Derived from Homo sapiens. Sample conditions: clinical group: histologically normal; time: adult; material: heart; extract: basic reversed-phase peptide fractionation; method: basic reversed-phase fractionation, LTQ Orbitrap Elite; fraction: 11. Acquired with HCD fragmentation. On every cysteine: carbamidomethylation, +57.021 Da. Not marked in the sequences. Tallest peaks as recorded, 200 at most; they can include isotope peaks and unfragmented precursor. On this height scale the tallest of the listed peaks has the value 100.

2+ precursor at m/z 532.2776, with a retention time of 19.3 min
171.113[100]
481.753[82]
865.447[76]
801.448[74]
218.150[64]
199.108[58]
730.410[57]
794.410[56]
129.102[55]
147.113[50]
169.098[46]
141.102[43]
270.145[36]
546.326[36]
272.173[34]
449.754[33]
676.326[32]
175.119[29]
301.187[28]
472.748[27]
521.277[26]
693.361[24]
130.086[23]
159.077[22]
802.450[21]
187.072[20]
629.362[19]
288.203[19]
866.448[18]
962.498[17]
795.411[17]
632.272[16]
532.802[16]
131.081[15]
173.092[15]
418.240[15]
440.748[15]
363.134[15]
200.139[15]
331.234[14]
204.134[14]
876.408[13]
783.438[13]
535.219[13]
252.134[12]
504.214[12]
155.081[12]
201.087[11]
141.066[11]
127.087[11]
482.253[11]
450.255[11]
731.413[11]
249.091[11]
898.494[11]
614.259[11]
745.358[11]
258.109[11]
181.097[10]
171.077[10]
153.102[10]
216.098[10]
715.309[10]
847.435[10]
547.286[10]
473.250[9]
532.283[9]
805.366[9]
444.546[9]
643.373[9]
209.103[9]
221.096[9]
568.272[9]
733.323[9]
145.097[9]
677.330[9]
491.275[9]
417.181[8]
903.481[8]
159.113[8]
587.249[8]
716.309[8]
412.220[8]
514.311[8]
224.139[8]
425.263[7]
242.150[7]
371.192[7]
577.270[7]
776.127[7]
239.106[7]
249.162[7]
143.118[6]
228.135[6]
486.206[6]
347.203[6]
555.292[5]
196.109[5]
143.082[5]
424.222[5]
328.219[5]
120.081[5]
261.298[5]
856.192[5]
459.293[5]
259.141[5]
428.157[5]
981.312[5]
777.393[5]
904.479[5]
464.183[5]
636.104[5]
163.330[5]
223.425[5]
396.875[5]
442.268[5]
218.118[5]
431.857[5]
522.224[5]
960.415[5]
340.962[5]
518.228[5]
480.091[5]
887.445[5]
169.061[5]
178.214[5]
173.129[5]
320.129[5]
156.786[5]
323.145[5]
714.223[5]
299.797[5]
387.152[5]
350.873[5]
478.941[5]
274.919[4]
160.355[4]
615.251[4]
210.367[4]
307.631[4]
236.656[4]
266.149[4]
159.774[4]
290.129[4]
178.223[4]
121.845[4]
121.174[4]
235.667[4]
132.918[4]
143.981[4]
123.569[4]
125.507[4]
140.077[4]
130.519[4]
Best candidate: TPATM[Oxidation]SQIAK
Probability: 0.99
Could also be: n/a
Monoisotopic mass: 1062.5379 Da | Precursor mass error: +2.5 ppm | Cleavages seen: 9 of 9 | From protein: Cytochrome c1, heme protein, mitochondrial (CYC1, P08574) | Stretches of unproven order: none
Annotation:
y1-H2O: 129.10
y1-NH3: 130.09
int. PA-CO: 141.10
int. AT-CO: 145.10
y1: 147.11
int. AT-H2O: 155.08
int. PA: 169.10
a2: 171.11
int. AT: 173.09
b2-H2O: 181.10
b2: 199.11
y2-H2O: 200.14
int. SQ: 216.10
y2: 218.15
int. TM[Oxidation]-CO: 221.10
a3: 242.15
int. TM[Oxidation]: 249.09
b3-H2O: 252.13
b3: 270.15
int. ATM[Oxidation]: 320.13
y3: 331.23
int. M[Oxidation]SQ: 363.13
b4: 371.19
int. PATM[Oxidation]: 417.18
y8-H2O++: 424.22
y4-NH3: 442.27
y9-CH4SO++: 449.75
y9-CH4SO++ M+1: 450.26
y4: 459.29
int. TM[Oxidation]SQ: 464.18
y9-H2O++: 472.75
y9-H2O++ M+1: 473.25
y9++: 481.75
y9++ M+1: 482.25
int. PATM[Oxidation]S: 504.21
b5: 518.23
y5: 546.33
b6-H2O: 587.25
y6-CH4SO: 629.36
int. PATM[Oxidation]SQ: 632.27
y6: 693.36
b7-H2O: 715.31
b7-H2O M+1: 716.31
y7-CH4SO: 730.41
y7-CH4SO M+1: 731.41
b7: 733.32
y7: 794.41
y7 M+1: 795.41
y8-CH4SO: 801.45
y8-CH4SO M+1: 802.45
y8-H2O: 847.44
y8: 865.45
y8 M+1: 866.45
y9-CH4SO: 898.49
y9: 962.50